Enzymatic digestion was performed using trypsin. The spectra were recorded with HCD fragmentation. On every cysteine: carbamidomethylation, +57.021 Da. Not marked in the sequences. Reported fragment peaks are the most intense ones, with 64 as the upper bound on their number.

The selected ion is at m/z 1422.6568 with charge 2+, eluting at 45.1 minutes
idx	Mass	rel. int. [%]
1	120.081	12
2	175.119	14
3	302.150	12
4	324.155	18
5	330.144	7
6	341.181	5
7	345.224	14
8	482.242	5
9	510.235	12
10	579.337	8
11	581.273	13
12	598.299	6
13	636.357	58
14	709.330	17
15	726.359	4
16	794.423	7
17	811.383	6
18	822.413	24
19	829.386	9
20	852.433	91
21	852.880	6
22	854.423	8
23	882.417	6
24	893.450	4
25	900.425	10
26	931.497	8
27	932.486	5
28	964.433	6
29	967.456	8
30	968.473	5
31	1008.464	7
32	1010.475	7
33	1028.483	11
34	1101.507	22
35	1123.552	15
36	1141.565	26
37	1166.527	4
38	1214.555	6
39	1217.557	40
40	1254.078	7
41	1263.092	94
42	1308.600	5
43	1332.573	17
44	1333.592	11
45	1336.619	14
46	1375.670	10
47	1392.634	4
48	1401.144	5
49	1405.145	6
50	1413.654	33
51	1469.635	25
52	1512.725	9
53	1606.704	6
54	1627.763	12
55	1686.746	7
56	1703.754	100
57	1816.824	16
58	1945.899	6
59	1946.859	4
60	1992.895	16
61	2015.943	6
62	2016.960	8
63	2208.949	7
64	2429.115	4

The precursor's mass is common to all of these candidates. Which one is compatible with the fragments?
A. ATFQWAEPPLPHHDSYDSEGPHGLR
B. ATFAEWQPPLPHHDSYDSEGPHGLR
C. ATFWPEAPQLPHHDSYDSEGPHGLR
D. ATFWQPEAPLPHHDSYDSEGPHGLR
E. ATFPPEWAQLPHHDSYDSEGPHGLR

It's E: ATFPPEWAQLPHHDSYDSEGPHGLR. Matched b and y ion counts: 21 for A, 21 for B, 22 for C, 21 for D and 27 for E.

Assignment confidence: 99%
Assigned peaks: F immonium 120.081, y1 175.119, b3-H2O 302.150, int PPE 324.155, y3 345.224, int PPEW 510.235, y5 579.337, int PPEWA 581.273, y6 636.357, int PPEWAQ 709.330, b7-H2O 811.383, b7 829.386, y8 852.433, b8-H2O 882.417, b8 900.425, y17-NH3++ 964.433, y9 967.456, y18++ 1008.464, b9-H2O 1010.475, b9 1028.483, y19++ 1101.507, b10-H2O 1123.552, b10 1141.565, y21++ 1214.555, y11 1217.557, y22-H2O++ 1254.078, y22++ 1263.092, y12 1332.573, y23++ 1336.619, b12 1375.670, p-H2O++ 1413.654, y13 1469.635, b13 1512.725, y14 1606.704, b14 1627.763, y15-NH3 1686.746, y15 1703.754, y16 1816.824, b17 1992.895, y18 2015.943, y18 isotope 2016.960, b19 2208.949